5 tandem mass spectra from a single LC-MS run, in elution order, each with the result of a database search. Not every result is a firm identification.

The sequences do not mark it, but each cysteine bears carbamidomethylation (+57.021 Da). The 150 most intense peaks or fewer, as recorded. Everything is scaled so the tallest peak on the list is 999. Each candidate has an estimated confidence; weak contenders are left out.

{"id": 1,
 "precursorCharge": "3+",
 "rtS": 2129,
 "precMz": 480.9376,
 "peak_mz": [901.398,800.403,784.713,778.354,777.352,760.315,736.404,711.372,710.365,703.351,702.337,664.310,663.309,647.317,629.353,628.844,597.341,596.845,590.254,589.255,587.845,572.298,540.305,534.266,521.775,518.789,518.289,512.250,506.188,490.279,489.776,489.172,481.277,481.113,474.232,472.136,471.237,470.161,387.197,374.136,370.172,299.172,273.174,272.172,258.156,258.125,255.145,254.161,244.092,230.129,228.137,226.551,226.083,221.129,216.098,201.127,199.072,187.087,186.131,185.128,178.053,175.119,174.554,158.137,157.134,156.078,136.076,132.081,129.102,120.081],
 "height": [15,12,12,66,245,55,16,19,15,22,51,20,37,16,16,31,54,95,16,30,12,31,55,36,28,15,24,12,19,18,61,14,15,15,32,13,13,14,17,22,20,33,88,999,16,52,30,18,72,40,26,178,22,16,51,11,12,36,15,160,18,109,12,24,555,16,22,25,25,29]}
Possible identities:
1) ALLTPQPLREM(+15.99)R, probable, 90%
Elemental formula: C62H109N19O18S; Error: -0.6 ppm; Explained intensity: 30%; Bonds covered: 4 of 11; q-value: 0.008; From protein: Eukaryotic translation initiation factor 5B (FOMPIDRAFT_1038351, S8DXM8)
Peak annotations:
y1 175.12
y8++ 521.78
y9++ 572.30
y10++ 628.84
b2 185.13
y2-CH4SO 258.16
y5-NH3 703.35
y6-NH3 800.40
y8-CH4SO++ 489.78
y9-CH4SO++ 540.31
y10-CH4SO++ 596.85
a2 157.13
a2 13C 158.14
b2 13C 186.13
y8-CH4SO++ 13C 490.28
Probable co-eluting peptide: ALNEFDPR, charge 2, m/z 481.24; its peaks: y2 272.17, b3 299.17, y3 387.20, y4 534.27, y5 663.31, y6 777.35

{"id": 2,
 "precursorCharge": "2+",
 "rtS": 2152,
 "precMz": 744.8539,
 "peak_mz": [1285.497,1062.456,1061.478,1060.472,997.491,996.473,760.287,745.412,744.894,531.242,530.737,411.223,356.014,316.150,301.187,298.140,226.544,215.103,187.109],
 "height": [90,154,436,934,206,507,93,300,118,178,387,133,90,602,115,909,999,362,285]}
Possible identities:
1) DVTIPGGNTGM(+15.99)EPGK, probable, 90%
Elemental formula: C61H101N17O24S; Error: +0.4 ppm; Explained intensity: 70%; Bonds covered: 4 of 14; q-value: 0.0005; From protein: 60S acidic ribosomal protein P0 (FOMPIDRAFT_1025519, S8DY94)
Peak annotations:
y3 301.19
y11 1060.47
y11++ 530.74
b2 215.10
b3 316.15
y11-CH4SO 996.47
b3-H2O 298.14
b4-H2O 411.22
a2 187.11
y11++ 13C 531.24
y11 13C 1061.48

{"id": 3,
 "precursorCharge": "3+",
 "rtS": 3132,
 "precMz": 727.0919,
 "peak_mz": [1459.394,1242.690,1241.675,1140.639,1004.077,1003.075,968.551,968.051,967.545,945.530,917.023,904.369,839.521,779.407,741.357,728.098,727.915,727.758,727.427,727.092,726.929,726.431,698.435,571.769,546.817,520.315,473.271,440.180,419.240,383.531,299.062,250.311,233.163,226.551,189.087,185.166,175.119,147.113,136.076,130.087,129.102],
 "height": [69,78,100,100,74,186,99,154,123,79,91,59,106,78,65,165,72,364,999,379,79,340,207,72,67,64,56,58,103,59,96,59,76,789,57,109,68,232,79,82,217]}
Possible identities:
1) YVRPPIIVSDVSRPGPVTVK, uncertain, 45%
2) YVRPPILVSDVSRPGPVTVK, uncertain, 45%
The sequence fits with Ile and with Leu.
Peak annotations for the first candidate:
y1 147.11
y10++ 520.32
y12 1241.68
b3 419.24
b7 839.52
b10 1140.64
b17++ 917.02
b18++ 967.55
y1-H2O 129.10
y1-NH3 130.09
p+++ 727.09
immonium Y 136.08
b18++ 13C 968.05
b18++ 13C2 968.55
y12 13C 1242.69

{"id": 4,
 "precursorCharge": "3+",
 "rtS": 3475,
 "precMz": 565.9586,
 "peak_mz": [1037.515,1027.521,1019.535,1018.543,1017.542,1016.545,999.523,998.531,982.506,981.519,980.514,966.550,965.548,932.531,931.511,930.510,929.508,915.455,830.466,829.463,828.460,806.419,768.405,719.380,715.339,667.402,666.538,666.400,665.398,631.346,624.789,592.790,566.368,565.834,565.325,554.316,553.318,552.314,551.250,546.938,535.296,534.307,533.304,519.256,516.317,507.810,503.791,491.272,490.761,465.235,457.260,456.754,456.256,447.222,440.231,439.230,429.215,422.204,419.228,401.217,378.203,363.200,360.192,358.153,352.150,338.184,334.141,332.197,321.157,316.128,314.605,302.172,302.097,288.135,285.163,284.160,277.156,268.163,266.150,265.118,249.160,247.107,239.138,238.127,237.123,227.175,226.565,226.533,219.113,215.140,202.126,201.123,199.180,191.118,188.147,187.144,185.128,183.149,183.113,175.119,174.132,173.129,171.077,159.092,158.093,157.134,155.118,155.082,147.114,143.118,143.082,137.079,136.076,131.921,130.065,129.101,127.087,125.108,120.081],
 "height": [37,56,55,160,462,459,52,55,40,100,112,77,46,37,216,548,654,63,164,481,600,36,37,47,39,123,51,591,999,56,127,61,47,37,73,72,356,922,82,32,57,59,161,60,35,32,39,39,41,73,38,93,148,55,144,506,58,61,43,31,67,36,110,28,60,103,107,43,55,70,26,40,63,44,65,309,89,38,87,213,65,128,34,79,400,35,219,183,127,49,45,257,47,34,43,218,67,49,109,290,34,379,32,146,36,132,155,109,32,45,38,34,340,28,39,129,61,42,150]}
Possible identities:
1) KAYVWQNSWGLSTR, probable, 90%
Elemental formula: C78H114N22O21; Error: +0.6 ppm; Explained intensity: 9%; Bonds covered: 5 of 13; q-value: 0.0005; From protein: proline--tRNA ligase (FOMPIDRAFT_1128514, S8DXT1)
Peak annotations:
y1 175.12
y5 533.30
y6 719.38
y6++ 360.19
y7 806.42
b3 363.20
y1-NH3 158.09
b2-NH3 183.11
immonium Y 136.08
immonium W 159.09
immonium Y 13C 137.08
y5 13C 534.31
Probable co-eluting peptide: LSTYLITYR, charge 2, m/z 565.32; its peaks: b2 201.12, b3 302.17, y2 338.18, y3 439.23, b4 465.24, y4 552.31, y5 665.40, y6 828.46, y7 929.51, y8 1016.55

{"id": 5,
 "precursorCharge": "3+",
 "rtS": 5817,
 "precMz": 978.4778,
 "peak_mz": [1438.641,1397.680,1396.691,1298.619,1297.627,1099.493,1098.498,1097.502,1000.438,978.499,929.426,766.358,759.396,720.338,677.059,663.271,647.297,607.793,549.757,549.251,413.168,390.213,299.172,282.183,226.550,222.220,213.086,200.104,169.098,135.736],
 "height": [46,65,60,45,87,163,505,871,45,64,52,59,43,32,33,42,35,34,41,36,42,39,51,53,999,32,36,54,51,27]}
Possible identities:
1) ETAESYLGTTVTNAVVTVPAYFNDSQR, probable, 90%
Elemental formula: C128H197N33O46; Error: +0.9 ppm; Explained intensity: 58%; Bonds covered: 7 of 26; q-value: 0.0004
Peak annotations:
y3 390.21
y6 766.36
y7 929.43
y8 1000.44
y9 1097.50
y9++ 549.25
y11 1297.63
y12 1396.69
b2-H2O 213.09
b4-H2O 413.17
b6-H2O 663.27
internal-PA 169.10
y9++ 13C 549.76
y9 13C 1098.50
y9 13C2 1099.49
y11 13C 1298.62

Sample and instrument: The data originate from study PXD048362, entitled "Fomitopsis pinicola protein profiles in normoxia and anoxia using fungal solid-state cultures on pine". The sample material stems from Fomitopsis pinicola. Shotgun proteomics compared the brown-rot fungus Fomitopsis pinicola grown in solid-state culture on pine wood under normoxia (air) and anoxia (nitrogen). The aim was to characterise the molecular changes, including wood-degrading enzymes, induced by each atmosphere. Digested with trypsin. MS instrument: Orbitrap Exploris 480.